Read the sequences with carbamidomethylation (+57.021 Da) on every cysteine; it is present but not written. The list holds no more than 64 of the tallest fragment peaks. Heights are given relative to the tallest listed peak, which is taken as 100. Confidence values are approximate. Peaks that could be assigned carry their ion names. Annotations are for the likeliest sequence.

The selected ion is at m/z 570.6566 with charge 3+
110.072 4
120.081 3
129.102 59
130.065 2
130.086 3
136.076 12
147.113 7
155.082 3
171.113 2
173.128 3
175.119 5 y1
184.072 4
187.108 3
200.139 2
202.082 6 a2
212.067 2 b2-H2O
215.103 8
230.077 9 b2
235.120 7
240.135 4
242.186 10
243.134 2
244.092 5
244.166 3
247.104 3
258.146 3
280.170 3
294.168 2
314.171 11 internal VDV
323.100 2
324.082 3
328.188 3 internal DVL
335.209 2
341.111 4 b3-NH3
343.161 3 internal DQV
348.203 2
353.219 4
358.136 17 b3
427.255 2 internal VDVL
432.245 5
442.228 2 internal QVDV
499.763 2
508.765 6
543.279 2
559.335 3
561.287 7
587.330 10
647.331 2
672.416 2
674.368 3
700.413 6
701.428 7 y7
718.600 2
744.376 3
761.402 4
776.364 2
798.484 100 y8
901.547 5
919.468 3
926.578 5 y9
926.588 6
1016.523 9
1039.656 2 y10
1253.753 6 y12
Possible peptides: {"NDQVDVLKPGATAILR": "99%"}
Modifications: none; Error: +0.5 ppm; Intensity explained: 42%; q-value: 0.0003; From protein: Single-stranded DNA binding protein Ssb-like OB fold domain-containing protein (LOC100822424, I1HDQ6); Residues: 80-95; Protein's organism: Brachypodium distachyon; Observed mass: 1708.948 Da

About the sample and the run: Derived from Brachypodium distachyon. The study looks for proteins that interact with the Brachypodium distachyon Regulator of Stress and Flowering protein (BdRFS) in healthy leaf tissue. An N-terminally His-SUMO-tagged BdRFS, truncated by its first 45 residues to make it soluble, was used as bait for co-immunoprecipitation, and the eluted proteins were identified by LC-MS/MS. Sample details: material: leaf; health: healthy; extract: co-immunoprecipitation eluate, in-gel trypsin digest. The proteins were cleaved with trypsin. The instrument used was Q Exactive HF. Where isotope peaks gave a fragment's charge, it was converted to its singly charged m/z.